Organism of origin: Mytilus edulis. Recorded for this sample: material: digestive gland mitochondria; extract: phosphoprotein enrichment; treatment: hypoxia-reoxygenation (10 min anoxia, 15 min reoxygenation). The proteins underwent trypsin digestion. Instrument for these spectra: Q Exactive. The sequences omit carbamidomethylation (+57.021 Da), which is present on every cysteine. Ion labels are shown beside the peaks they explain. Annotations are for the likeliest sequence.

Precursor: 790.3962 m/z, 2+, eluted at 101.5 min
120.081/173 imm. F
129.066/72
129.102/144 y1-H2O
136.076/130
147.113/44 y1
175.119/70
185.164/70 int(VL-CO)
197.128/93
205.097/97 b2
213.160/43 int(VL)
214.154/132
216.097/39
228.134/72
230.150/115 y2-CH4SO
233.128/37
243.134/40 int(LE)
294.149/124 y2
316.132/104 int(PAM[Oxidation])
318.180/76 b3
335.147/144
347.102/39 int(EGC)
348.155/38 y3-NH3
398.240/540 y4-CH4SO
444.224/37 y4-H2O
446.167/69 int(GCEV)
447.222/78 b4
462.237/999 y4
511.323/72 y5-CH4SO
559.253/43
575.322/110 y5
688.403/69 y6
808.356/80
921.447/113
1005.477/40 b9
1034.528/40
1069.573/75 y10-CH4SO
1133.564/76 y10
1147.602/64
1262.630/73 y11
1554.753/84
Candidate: FGLEGCEVLIPAM[Oxidation]K
Chance of being right: 99%
Modifications: oxidation on M13
Calculated mass: 1578.7786 Da
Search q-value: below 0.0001
Protein's organism: Mytilus edulis
Residues the ladder does not order: F1-G2, G5-V8, P11-A12